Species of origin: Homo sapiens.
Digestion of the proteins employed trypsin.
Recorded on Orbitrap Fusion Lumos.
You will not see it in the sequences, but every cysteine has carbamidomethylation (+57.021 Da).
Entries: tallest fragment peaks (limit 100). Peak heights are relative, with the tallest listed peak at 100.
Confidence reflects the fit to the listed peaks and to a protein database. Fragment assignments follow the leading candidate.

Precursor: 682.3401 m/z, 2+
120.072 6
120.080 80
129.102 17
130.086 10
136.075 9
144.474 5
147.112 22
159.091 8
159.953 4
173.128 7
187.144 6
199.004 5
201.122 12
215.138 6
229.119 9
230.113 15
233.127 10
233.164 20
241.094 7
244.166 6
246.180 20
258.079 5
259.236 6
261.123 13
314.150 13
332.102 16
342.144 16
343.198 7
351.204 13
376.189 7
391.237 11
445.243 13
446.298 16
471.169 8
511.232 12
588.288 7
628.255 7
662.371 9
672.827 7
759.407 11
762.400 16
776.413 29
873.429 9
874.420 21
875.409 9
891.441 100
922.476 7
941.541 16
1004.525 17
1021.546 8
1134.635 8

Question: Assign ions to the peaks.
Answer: 147.112 y1 +K | 246.180 y2 +V | 446.298 y4 +SI | 662.371 y6 +TD | 776.413 y7 +N | 891.441 y8 +D | 1004.525 y9 +I | 129.102 y1-H2O | 130.086 y1-NH3 | 873.429 y8-H2O | 874.420 y8-NH3 | 342.144 b3-H2O | 173.128 internal SI-CO | 201.122 internal SI | 229.119 internal ID | 376.189 internal FID | 120.080 F immonium

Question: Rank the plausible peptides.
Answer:
  [Gln->pyro-Glu]-QTFIDNTDSIVK (99%)

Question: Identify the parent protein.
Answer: Ras GTPase-activating-like protein IQGAP2 (IQGAP2, Q13576), residues 715 to 726.

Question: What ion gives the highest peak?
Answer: The m/z 891.441 peak is y8, meaning the last 8 residues (DNTDSIVK), charge 1+.